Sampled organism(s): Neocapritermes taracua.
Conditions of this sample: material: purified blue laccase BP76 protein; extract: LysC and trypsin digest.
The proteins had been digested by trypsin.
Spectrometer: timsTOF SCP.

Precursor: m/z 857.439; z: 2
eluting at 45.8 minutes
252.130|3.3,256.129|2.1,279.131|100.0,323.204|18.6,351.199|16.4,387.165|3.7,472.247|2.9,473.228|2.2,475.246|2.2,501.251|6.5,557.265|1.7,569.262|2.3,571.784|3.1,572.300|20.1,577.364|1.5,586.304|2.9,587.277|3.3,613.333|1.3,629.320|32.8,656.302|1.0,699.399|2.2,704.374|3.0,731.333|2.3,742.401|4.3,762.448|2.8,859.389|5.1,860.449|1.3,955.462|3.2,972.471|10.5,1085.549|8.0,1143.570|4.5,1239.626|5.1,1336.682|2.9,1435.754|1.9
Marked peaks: 279.131 [y2], 475.246 [y4], 572.300 [y5], 629.320 [y6], 742.401 [y7], 256.129 [b3], 387.165 [b4], 587.277 [b6], 731.333 [b8], 859.389 [b9], 972.471 [b10], 1085.549 [b11], 1239.626 [b13], 1336.682 [b14], 1435.754 [b15], 569.262 [b6-H2O], 656.302 [b7-H2O], 955.462 [b10-NH3], 252.130 [internal GPP], 351.199 [internal GPPV]
Sequences that fit: {"GPTMLSSGQLIGPPVPY": 0.99}
Modified residues: none | Molecular formula: C78H124N18O23S | Monoisotopic mass: 1712.8807 Da | Peptide ends: one end was not made by the enzyme | Order not shown by the fragments: G1-T3, L5-S6, S7-G8, P16-Y17